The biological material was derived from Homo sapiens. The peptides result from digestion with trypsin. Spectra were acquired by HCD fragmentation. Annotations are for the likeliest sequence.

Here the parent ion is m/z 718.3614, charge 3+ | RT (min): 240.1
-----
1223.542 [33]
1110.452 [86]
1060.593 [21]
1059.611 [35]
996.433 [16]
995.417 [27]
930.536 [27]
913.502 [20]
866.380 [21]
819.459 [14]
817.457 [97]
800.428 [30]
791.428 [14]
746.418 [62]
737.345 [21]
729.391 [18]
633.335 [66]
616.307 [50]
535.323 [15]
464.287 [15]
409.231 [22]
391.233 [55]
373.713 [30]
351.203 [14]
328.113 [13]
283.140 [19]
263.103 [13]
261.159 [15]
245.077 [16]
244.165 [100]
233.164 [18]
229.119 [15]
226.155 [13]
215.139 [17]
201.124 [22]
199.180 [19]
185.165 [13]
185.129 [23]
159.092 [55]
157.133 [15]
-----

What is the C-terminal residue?
K = lysine.

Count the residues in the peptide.
A total of 19 residues.

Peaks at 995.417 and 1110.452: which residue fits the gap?
Taking the difference yields 115.035, in agreement with aspartate (D), residue mass 115.027.

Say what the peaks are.
157.133 = internal-LA-CO, 159.092 = Imm-W, 185.129 = internal-LA, 201.124 = internal-LD-CO, 226.155 = y2-H2O, 229.119 = internal-LD, 244.165 = y2, 245.077 = internal-DE, 283.140 = b3, 351.203 = internal-PPGV, 391.233 = y3, 464.287 = internal-PPGVL, 535.323 = internal-PPGVLA, 616.307 = b7-NH3, 633.335 = b7, 729.391 = b8-NH3, 737.345 = y5, 746.418 = b8, 800.428 = b9-NH3, 817.457 = b9, 866.380 = y6, 913.502 = b10-NH3, 930.536 = b10, 995.417 = y7, 1110.452 = y8, 1223.542 = y9

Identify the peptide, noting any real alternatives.
PANPPGVLALLDEEC[+57.0215]WFPK
ID confidence: 99%
Competing matches: none found

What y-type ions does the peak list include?
y2, y3, y5, y6, y7, y8 and y9.

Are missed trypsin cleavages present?
No missed sites.

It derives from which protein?
Myosin-10 (MYH10, P35580), residues 525 to 543.

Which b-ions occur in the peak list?
b3, b7, b8, b9 and b10.